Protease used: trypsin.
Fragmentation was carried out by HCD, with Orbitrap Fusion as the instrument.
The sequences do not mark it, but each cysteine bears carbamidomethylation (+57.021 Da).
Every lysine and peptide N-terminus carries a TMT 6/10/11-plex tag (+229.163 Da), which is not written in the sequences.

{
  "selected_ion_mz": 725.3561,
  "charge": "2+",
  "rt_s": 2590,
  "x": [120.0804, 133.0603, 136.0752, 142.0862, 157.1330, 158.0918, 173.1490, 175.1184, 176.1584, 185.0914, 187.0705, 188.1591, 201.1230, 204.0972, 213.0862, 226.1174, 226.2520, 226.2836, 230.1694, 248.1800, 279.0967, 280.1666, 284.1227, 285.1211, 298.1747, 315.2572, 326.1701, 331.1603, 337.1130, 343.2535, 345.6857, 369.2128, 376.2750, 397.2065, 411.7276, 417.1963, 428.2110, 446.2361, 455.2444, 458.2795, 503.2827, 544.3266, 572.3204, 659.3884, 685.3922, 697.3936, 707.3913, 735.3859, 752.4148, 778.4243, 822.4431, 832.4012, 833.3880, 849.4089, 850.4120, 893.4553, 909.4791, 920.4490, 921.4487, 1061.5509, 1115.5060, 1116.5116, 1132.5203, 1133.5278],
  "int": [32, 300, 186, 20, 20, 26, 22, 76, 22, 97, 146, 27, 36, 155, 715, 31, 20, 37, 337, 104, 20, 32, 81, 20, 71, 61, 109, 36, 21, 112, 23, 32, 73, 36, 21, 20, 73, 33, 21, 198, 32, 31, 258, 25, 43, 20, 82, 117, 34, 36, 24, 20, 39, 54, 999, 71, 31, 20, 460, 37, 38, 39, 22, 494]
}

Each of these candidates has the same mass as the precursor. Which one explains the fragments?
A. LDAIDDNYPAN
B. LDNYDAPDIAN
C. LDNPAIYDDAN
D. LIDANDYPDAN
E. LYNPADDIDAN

LDNYDAPDIAN, listed as B. The number of matched b and y ions is 4 for A, 9 for B, 5 for C, 3 for D and 3 for E.

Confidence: 0.99
Interpreted peaks:
133.06  y1
136.08  immonium Y
185.09  int PD-CO
187.07  y2-NH3
204.10  y2
213.09  int PD
230.17  cleaved tag
279.10  int YD
284.12  int DAP
315.26  a1
326.17  int PDI
343.25  b1
397.21  int APDI
458.28  b2
544.33  a3
572.32  b3
707.39  a4
735.39  b4
832.40  b5-H2O
833.39  b5-NH3
850.41  b5
893.46  a6
921.45  b6
1116.51  b8-NH3
1133.53  b8